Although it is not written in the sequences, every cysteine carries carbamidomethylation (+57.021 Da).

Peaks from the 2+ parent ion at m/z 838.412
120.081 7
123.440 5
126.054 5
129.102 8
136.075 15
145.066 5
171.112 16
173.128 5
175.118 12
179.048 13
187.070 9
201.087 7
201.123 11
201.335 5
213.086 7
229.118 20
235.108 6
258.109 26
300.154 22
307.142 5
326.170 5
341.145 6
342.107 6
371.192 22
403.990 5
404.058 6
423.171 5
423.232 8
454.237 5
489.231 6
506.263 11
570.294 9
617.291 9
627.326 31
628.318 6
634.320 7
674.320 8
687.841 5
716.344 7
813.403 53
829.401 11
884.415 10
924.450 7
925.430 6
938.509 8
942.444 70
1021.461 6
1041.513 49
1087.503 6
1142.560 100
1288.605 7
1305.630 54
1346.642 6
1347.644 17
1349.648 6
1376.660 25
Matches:
1) LGEAYTVEWGFFTR 0.99
Formula: C80H110N18O22
Share of listed intensity explained: 73%
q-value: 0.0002
Source protein: Sucrase-isomaltase, intestinal (Mgam, A0A571BF69)
Annotated peaks: 175.12 (y1 +R), 423.23 (y3 +FT), 627.33 (y5 +GF), 813.40 (y6 +W), 942.44 (y7 +E), 1041.51 (y8 +V), 1142.56 (y9 +T), 1305.63 (y10 +Y), 1376.66 (y11 +A), 171.11 (b2 +LG), 300.15 (b3 +E), 371.19 (b4 +A), 1288.61 (y10-NH3), 617.29 (b6-H2O), 829.40 (precursor-H2O++), 173.13 (internal TV-CO), 187.07 (internal GE), 201.09 (internal EA), 201.12 (internal TV), 229.12 (internal VE), 235.11 (internal AY), 258.11 (internal GEA), 120.08 (Imm-F), 136.08 (Imm-Y)

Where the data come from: Recorded for this sample: strain: C57BL/6J; material: feces; treatment: 20% casein protein diet. Proteolysis: trypsin. The mass spectrometer used was Q Exactive HF, with HCD as the fragmentation method.